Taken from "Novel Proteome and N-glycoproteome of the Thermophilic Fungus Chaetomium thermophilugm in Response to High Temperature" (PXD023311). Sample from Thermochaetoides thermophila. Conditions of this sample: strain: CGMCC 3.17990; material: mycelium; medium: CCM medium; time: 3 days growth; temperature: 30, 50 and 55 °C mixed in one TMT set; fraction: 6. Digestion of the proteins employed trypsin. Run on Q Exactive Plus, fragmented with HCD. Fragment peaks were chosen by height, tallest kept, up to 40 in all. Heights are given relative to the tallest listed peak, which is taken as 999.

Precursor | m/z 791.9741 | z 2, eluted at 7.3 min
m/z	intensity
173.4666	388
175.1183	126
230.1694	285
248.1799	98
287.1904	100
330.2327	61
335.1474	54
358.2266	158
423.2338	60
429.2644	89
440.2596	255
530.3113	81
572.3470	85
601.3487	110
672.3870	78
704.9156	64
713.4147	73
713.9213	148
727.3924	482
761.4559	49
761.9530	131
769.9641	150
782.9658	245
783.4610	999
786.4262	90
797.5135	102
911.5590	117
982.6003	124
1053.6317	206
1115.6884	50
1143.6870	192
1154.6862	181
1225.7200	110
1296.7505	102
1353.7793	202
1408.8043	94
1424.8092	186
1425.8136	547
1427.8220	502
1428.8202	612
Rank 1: (tmt)-GAATAANK(tmt)PPAR
Probability: 99%
Mods: a TMT 6/10/11-plex tag on the N-terminus and a TMT 6/10/11-plex tag on K8
Molecular formula: C63[13C]8H121N19[15N]2O19
Calculated monoisotopic mass: 1581.9357 Da
Intensity explained: 52%
Cleavages seen: 9 of 11
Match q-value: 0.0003
Protein's organism: Chaetomium thermophilum
Measured neutral mass: 1581.934 Da
Order not shown by the fragments: P9-A11
Interpreted peaks: y1 +R at 175.1183 | y4 +PPA at 440.2596 | y5 +K(tmt) at 797.5135 | y6 +N at 911.5590 | y7 +A at 982.6003 | y8 +A at 1053.6317 | y9 +T at 1154.6862 | y10 +A at 1225.7200 | y11 +A at 1296.7505 | b1 +(tmt)-G at 287.1904 | b2 +A at 358.2266 | b3 +A at 429.2644 | b4 +T at 530.3113 | b5 +A at 601.3487 | b6 +A at 672.3870 | b7 +N at 786.4262 | b8 +K(tmt) at 1143.6870 | b8++ at 572.3470 | b11++ +PPA at 704.9156 | y4-NH3 at 423.2338 | a2 at 330.2327 | a8 at 1115.6884 | prec-H2O++ at 782.9658 | prec-NH3++ at 783.4610 | cleaved tag at 230.1694